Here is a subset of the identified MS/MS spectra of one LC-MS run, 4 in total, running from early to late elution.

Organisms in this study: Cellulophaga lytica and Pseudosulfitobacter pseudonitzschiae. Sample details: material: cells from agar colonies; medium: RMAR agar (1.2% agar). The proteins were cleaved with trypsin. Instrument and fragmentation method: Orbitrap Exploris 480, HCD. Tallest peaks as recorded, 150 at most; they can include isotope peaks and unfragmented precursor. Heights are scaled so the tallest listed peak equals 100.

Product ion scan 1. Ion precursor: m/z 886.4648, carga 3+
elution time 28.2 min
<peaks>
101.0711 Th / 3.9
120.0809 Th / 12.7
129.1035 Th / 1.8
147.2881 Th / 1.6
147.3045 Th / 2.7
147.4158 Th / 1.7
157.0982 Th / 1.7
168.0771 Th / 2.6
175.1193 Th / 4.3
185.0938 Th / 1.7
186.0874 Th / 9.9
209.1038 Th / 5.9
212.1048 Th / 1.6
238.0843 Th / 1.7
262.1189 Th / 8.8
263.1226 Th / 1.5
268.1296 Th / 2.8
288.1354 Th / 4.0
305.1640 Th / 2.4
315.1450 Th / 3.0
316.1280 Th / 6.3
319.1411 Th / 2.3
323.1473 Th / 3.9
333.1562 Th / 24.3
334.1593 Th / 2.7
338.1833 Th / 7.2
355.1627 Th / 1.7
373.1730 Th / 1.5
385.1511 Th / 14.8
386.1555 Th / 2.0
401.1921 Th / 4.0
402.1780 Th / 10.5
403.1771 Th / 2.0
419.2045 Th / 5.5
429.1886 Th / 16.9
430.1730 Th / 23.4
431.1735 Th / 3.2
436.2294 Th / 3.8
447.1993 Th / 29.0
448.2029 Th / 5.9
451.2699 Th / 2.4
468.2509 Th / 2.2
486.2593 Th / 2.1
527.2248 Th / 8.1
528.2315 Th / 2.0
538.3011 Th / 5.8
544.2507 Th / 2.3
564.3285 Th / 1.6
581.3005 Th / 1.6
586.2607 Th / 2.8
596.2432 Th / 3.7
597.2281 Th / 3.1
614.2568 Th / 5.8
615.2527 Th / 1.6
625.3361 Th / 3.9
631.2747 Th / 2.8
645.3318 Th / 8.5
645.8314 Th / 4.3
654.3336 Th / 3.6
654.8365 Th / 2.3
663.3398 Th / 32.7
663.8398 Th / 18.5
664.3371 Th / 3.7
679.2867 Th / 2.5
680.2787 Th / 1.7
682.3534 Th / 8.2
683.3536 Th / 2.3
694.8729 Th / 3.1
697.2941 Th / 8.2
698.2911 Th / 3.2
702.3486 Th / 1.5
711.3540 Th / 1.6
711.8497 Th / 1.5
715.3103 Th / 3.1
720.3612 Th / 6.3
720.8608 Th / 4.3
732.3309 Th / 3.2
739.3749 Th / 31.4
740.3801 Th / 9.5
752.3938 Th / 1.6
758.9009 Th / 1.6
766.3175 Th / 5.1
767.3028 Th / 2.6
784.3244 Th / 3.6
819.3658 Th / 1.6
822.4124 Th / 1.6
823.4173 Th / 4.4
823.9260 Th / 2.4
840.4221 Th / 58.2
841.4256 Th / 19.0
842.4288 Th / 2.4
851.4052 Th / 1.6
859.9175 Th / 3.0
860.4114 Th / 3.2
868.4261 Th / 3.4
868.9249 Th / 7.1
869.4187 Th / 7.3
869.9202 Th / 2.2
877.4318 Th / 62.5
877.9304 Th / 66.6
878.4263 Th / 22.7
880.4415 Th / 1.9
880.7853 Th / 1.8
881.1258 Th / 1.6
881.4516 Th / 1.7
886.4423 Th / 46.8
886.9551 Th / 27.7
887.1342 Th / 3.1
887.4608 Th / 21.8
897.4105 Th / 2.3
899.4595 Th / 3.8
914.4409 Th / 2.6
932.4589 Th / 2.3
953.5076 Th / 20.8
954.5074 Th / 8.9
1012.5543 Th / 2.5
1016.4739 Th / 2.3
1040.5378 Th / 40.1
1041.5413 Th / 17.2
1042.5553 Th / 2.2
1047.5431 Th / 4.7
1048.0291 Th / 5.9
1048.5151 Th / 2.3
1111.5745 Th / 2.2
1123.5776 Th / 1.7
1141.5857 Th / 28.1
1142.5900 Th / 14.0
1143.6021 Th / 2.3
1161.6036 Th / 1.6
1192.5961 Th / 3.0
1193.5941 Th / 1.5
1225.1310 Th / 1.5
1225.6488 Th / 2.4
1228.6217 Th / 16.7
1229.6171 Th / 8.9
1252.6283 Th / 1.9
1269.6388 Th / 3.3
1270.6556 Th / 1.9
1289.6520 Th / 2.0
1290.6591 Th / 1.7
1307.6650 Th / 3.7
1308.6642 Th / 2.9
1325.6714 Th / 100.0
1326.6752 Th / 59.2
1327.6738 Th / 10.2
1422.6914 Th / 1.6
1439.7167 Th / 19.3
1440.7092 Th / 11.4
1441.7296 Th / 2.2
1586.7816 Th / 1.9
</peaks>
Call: AHNIKPGVATGDQVQEIFNYAKEK - 0.90
Modified residues: none
Calculated monoisotopic mass: 2656.3609 Da
Precursor mass error: +4.4 ppm
Matched intensity: 13%
Bond coverage: 11 of 23
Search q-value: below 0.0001
Marked peaks: 752.3938 -> y6 | 899.4595 -> y7 | 1012.5543 -> y8 | 1141.5857 -> y9 | 1269.6388 -> y10 | 1047.5431 -> y19^2 | 1111.5745 -> y20^2 | 1225.1310 -> y22^2 | 209.1038 -> b2 | 323.1473 -> b3 | 436.2294 -> b4 | 564.3285 -> b5 | 1161.6036 -> b12 | 581.3005 -> b12^2 | 1289.6520 -> b13 | 645.3318 -> b13^2 | 694.8729 -> b14^2 | 758.9009 -> b15^2 | 823.4173 -> b16^2 | 953.5076 -> b18^2 | 129.1035 -> y1-18 | 1123.5776 -> y9-18 | 1252.6283 -> y10-17 | 419.2045 -> b4-17 | 880.4415 -> p-18^3 | 101.0711 -> imm. Q | 120.0809 -> imm. F | 645.8314 -> b13^2 isotope | 823.9260 -> b16^2 isotope | 1142.5900 -> y9 isotope | 1143.6021 -> y9 2nd isotope | 1290.6591 -> b13 isotope
Probable co-eluting peptide: QGFNPSTSITGGSSIYR (2+), giving 175.1193 -> y1 | 186.0874 -> b2 | 333.1562 -> b3 | 338.1833 -> y2 | 447.1993 -> b4 | 538.3011 -> y4 | 544.2507 -> b5 | 682.3534 -> y6 | 732.3309 -> b7 | 739.3749 -> y7 | 819.3658 -> b8 | 840.4221 -> y8 | 1040.5378 -> y10 | 1228.6217 -> y12 | 1325.6714 -> y13 | 1439.7167 -> y14 | 1586.7816 -> y15

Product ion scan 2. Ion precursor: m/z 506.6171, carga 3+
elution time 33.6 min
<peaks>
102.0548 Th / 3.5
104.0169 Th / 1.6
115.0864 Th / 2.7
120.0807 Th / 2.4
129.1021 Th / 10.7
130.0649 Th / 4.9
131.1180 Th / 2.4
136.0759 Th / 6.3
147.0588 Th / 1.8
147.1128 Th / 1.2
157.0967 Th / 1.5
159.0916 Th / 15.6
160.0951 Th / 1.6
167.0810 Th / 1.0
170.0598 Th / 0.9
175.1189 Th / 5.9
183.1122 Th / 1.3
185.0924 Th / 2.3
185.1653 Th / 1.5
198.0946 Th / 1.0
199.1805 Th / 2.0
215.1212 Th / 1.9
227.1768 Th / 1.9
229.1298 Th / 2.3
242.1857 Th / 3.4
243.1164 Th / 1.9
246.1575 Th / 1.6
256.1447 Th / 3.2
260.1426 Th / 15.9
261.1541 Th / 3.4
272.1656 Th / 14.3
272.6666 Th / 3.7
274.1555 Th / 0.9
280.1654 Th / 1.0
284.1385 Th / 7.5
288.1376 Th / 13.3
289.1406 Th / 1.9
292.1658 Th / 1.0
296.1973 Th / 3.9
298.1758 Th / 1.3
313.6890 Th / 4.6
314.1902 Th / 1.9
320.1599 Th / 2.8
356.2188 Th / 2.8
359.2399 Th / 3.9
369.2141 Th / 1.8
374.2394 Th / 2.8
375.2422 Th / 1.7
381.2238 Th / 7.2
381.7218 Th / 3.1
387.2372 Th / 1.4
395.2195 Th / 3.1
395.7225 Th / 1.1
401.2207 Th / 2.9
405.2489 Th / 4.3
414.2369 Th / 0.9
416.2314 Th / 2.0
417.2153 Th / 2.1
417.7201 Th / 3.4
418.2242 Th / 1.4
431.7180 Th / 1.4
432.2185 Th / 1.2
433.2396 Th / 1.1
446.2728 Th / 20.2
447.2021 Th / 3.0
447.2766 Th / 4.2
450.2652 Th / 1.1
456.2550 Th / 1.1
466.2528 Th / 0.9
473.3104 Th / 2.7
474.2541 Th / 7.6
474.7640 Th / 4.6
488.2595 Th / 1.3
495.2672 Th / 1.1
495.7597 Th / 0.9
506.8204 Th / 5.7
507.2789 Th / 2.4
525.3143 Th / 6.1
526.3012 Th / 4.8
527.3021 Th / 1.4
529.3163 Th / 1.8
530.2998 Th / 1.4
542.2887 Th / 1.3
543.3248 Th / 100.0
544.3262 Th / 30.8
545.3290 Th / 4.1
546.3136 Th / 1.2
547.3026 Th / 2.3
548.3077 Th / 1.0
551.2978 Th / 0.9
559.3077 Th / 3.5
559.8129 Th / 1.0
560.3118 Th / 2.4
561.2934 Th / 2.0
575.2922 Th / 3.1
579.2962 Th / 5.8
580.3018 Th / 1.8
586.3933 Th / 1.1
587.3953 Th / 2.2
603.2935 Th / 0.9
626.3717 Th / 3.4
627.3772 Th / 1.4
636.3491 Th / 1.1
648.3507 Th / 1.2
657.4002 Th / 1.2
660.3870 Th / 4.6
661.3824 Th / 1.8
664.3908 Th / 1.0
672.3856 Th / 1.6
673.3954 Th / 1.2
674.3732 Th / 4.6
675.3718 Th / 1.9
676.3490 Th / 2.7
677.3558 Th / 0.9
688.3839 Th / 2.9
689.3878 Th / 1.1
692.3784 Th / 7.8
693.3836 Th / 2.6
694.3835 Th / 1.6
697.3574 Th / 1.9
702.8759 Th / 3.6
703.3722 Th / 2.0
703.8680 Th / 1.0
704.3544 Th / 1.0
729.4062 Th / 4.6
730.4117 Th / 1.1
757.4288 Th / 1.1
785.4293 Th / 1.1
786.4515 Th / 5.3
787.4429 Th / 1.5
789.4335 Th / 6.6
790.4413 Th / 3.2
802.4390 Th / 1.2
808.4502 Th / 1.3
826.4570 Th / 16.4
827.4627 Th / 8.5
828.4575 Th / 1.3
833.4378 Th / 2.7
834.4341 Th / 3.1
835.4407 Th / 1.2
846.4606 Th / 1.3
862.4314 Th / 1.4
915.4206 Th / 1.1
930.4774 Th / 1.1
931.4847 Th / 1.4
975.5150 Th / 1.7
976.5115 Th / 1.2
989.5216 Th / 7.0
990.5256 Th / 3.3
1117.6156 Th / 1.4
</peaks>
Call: LC[+71.0371]IKYPWPSIAR - 0.90
Marked peaks: 175.1189 -> y1 | 246.1575 -> y2 | 359.2399 -> y3 | 446.2728 -> y4 | 543.3248 -> y5 | 272.1656 -> y5^2 | 729.4062 -> y6 | 826.4570 -> y7 | 989.5216 -> y8 | 495.2672 -> y8^2 | 1117.6156 -> y9 | 559.3077 -> y9^2 | 702.8759 -> y11^2 | 288.1376 -> b2 | 401.2207 -> b3 | 529.3163 -> b4 | 692.3784 -> b5 | 789.4335 -> b6 | 395.2195 -> b6^2 | 975.5150 -> b7 | 488.2595 -> b7^2 | 229.1298 -> y2-17 | 525.3143 -> y5-18 | 526.3012 -> y5-17 | 808.4502 -> y7-18 | 674.3732 -> b5-18 | 260.1426 -> a2 | 157.0967 -> internal PS-28 | 167.0810 -> internal PS-18 | 185.0924 -> internal PS | 242.1857 -> internal IK | 256.1447 -> internal PW-28 | 280.1654 -> internal PSI-18 | 284.1385 -> internal PW | 292.1658 -> internal KY | 298.1758 -> internal PSI | 369.2141 -> internal PSIA | 405.2489 -> internal IKY | 416.2314 -> internal C[+71.0371]IK | 447.2021 -> internal YPW | 579.2962 -> internal C[+71.0371]IKY | 136.0759 -> imm. Y | 159.0916 -> imm. W | 160.0951 -> imm. W isotope | 272.6666 -> y5^2 isotope | 289.1406 -> b2 isotope | 395.7225 -> b6^2 isotope | 447.2766 -> y4 isotope | 527.3021 -> y5-17 isotope | 544.3262 -> y5 isotope | 545.3290 -> y5 2nd isotope | 559.8129 -> y9^2 isotope | 580.3018 -> internal C[+71.0371]IKY isotope | 675.3718 -> b5-18 isotope | 693.3836 -> b5 isotope | 694.3835 -> b5 2nd isotope | 703.3722 -> y11^2 isotope | 703.8680 -> y11^2 2nd isotope | 730.4117 -> y6 isotope | 790.4413 -> b6 isotope | 827.4627 -> y7 isotope | 976.5115 -> b7 isotope | 990.5256 -> y8 isotope
Probable co-eluting peptide: KSLTELEELVINK (3+), giving 147.1128 -> y1 | 261.1541 -> y2 | 374.2394 -> y3 | 473.3104 -> y4 | 586.3933 -> y5 | 930.4774 -> b8

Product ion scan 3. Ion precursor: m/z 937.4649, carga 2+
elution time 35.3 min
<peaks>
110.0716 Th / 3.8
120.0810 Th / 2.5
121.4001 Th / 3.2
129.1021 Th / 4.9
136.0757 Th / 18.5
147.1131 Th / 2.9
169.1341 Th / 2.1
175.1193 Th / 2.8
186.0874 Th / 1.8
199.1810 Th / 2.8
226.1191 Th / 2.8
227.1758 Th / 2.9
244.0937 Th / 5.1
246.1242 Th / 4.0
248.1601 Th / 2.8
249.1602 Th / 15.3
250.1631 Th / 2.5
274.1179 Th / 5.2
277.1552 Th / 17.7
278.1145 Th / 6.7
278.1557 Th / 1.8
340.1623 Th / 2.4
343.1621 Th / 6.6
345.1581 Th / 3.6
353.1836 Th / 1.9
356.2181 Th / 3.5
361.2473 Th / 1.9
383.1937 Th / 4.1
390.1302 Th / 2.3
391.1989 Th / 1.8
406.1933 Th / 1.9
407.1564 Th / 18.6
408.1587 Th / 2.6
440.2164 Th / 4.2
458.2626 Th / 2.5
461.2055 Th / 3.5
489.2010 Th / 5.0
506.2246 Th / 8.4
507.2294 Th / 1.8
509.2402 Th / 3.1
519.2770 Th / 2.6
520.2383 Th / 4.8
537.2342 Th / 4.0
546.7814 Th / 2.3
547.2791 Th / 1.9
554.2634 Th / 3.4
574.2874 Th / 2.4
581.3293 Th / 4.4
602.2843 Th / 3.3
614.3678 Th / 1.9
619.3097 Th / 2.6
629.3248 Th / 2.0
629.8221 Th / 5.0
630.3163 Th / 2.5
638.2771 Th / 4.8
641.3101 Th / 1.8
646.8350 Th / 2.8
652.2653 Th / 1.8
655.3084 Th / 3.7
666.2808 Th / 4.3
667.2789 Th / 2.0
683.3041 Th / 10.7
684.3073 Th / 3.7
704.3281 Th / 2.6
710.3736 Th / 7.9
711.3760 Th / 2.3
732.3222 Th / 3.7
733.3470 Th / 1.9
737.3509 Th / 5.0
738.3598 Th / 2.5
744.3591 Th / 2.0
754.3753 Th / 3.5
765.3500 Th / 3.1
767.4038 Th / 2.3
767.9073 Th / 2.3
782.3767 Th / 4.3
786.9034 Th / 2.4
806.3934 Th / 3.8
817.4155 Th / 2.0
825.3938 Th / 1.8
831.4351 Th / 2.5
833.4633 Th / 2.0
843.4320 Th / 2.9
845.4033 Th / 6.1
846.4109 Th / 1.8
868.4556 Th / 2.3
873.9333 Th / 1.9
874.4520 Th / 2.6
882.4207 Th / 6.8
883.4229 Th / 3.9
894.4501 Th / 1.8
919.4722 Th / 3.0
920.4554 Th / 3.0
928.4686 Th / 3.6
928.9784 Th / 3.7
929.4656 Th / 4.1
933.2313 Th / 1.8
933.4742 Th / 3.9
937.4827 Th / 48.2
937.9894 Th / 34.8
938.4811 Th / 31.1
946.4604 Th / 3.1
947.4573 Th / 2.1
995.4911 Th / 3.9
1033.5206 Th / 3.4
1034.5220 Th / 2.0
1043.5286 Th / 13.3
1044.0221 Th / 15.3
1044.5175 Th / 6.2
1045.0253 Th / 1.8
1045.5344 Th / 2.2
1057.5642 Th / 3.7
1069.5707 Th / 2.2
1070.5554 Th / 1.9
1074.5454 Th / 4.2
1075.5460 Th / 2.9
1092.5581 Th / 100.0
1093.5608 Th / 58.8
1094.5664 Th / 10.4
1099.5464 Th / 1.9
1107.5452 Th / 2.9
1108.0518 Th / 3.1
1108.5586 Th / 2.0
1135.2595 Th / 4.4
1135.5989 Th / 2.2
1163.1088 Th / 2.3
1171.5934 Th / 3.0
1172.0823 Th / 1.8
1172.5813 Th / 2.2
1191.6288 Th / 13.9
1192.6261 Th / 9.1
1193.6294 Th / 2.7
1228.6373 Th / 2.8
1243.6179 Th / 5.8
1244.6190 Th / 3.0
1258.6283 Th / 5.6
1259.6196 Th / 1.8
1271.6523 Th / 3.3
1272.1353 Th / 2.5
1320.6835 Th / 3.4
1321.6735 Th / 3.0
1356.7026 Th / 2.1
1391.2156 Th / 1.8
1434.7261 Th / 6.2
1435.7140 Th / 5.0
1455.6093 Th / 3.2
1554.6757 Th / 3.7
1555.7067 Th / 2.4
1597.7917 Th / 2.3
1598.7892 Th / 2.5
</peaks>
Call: YLYNEVPLGDEGYLTK - 0.99
Modified residues: none
Calculated monoisotopic mass: 1872.9145 Da
Precursor mass error: +0.4 ppm
Matched intensity: 51%
Bond coverage: 13 of 15
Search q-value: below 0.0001
Marked peaks: 147.1131 -> y1 | 248.1601 -> y2 | 361.2473 -> y3 | 581.3293 -> y5 | 710.3736 -> y6 | 825.3938 -> y7 | 882.4207 -> y8 | 995.4911 -> y9 | 1092.5581 -> y10 | 546.7814 -> y10^2 | 1191.6288 -> y11 | 1320.6835 -> y12 | 1434.7261 -> y13 | 1597.7917 -> y14 | 277.1552 -> b2 | 440.2164 -> b3 | 554.2634 -> b4 | 683.3041 -> b5 | 782.3767 -> b6 | 129.1021 -> y1-18 | 1074.5454 -> y10-18 | 537.2342 -> b4-17 | 666.2808 -> b5-17 | 765.3500 -> b6-17 | 249.1602 -> a2 | 655.3084 -> a5 | 754.3753 -> a6 | 928.4686 -> p-18^2 | 244.0937 -> internal NE | 278.1145 -> internal YN | 343.1621 -> internal NEV | 383.1937 -> internal PLGD | 391.1989 -> internal LYN | 407.1564 -> internal YNE | 506.2246 -> internal YNEV | 520.2383 -> internal LYNE | 136.0757 -> imm. Y | 250.1631 -> a2 isotope | 278.1557 -> b2 isotope | 408.1587 -> internal YNE isotope | 507.2294 -> internal YNEV isotope | 547.2791 -> y10^2 isotope | 667.2789 -> b5-17 isotope | 684.3073 -> b5 isotope | 711.3760 -> y6 isotope | 883.4229 -> y8 isotope | 928.9784 -> p-18^2 isotope | 1075.5460 -> y10-18 isotope | 1093.5608 -> y10 isotope | 1094.5664 -> y10 2nd isotope | 1192.6261 -> y11 isotope | 1193.6294 -> y11 2nd isotope | 1598.7892 -> y14 isotope

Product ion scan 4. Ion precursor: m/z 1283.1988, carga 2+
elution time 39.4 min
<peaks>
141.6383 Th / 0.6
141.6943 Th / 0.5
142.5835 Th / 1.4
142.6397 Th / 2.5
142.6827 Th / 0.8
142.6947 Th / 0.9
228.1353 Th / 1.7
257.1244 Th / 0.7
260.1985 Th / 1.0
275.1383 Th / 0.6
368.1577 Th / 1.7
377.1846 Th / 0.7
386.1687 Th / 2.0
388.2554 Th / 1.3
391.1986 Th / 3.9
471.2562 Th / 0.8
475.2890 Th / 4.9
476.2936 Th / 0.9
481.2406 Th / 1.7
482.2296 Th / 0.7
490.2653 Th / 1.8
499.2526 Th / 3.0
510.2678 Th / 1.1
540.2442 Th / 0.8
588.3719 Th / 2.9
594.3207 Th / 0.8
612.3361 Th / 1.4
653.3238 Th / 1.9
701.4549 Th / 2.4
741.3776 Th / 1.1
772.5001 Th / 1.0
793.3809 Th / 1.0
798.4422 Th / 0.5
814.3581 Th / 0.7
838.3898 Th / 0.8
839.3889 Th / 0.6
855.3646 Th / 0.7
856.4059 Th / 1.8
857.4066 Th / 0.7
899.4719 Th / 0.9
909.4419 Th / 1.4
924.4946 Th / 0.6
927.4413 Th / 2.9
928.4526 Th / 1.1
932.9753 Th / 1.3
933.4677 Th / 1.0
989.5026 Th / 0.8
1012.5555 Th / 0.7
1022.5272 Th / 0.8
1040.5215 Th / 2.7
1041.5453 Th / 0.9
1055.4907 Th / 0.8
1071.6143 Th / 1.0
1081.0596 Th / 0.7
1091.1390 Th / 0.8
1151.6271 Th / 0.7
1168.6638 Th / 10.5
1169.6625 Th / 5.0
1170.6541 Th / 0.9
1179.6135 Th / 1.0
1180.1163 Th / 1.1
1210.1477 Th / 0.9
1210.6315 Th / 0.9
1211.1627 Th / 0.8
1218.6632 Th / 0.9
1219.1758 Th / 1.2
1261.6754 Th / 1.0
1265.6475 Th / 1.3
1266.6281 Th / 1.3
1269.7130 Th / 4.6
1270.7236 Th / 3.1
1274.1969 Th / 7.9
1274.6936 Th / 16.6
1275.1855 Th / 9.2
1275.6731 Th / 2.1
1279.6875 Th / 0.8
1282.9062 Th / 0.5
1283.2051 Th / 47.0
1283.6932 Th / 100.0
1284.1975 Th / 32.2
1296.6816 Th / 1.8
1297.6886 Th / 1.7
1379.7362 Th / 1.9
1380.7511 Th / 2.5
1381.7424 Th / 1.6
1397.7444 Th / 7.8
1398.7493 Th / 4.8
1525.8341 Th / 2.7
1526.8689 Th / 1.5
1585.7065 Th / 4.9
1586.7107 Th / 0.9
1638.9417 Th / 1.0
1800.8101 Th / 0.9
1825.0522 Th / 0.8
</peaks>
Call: EGAQILEDALKQTPGNQALLSQLK - 0.99
Modified residues: none
Calculated monoisotopic mass: 2564.3810 Da
Precursor mass error: +0.8 ppm
Matched intensity: 49%
Bond coverage: 18 of 23
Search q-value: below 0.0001
Marked peaks: 260.1985 -> y2 | 388.2554 -> y3 | 475.2890 -> y4 | 588.3719 -> y5 | 701.4549 -> y6 | 772.5001 -> y7 | 1071.6143 -> y10 | 1168.6638 -> y11 | 1269.7130 -> y12 | 1638.9417 -> y15 | 1218.6632 -> y23^2 | 386.1687 -> b4 | 499.2526 -> b5 | 612.3361 -> b6 | 741.3776 -> b7 | 856.4059 -> b8 | 927.4413 -> b9 | 1040.5215 -> b10 | 1296.6816 -> b12 | 1397.7444 -> b13 | 932.9753 -> b18^2 | 989.5026 -> b19^2 | 1210.1477 -> b23^2 | 1151.6271 -> y11-17 | 1380.7511 -> y13-17 | 368.1577 -> b4-18 | 481.2406 -> b5-18 | 482.2296 -> b5-17 | 594.3207 -> b6-18 | 838.3898 -> b8-18 | 909.4419 -> b9-18 | 1022.5272 -> b10-18 | 1379.7362 -> b13-18 | 1081.0596 -> b21-17^2 | 471.2562 -> a5 | 1274.1969 -> p-18^2 | 1274.6936 -> p-17^2 | 1283.2051 -> p^2 | 257.1244 -> internal GAQ | 476.2936 -> y4 isotope | 839.3889 -> b8-18 isotope | 857.4066 -> b8 isotope | 928.4526 -> b9 isotope | 1169.6625 -> y11 isotope | 1270.7236 -> y12 isotope | 1275.1855 -> p-17^2 isotope | 1297.6886 -> b12 isotope | 1381.7424 -> y13-17 isotope | 1398.7493 -> b13 isotope
Probable co-eluting peptide: INYVYINTPGDNFLSTEDAYTR (2+), giving 228.1353 -> b2 | 391.1986 -> b3 | 490.2653 -> b4 | 510.2678 -> y4 | 1585.7065 -> y14 | 1800.8101 -> y16